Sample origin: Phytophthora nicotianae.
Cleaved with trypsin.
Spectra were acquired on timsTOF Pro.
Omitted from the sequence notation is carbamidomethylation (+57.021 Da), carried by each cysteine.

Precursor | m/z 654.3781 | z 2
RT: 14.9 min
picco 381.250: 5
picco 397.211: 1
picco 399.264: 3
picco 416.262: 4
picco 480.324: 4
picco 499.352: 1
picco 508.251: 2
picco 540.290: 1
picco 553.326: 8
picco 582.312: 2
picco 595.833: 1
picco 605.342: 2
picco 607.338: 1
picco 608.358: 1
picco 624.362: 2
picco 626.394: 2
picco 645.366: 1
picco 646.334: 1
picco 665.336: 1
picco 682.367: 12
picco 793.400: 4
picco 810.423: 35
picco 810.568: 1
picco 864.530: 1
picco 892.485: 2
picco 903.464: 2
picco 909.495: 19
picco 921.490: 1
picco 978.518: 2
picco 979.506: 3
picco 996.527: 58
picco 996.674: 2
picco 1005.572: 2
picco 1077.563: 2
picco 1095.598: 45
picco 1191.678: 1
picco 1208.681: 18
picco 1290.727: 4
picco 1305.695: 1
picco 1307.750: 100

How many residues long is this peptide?
Residues: 11.

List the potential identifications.
VLVSVQEHIQR (99%)

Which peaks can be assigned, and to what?
ion	m/z
parent	1307.750
y8	996.527
y9	1095.598
y6	810.423
y7	909.495
y10	1208.681
y5	682.367
y4	553.326
b4-18	381.250
b5-18	480.324
y6-17	793.400
y3	416.262
b4	399.264
y8-17	979.506
b8	892.485
b9	1005.572
y9-18	1077.563
y8-18	978.518
int. QEHI	508.251
b6	626.394
y10-17	1191.678
y6-17^2	397.211
y10-18^2	595.833
y5-17	665.336
parent-18^2	645.366

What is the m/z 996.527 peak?
m/z 996.527 is identified as y8, representing the last 8 residues (SVQEHIQR), charge 1+.

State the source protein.
Isocitrate lyase (L916_16436, W2I917), residues 229 to 239; number of other genes with the same peptide: 3.

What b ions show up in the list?
b4, b6, b8 and b9.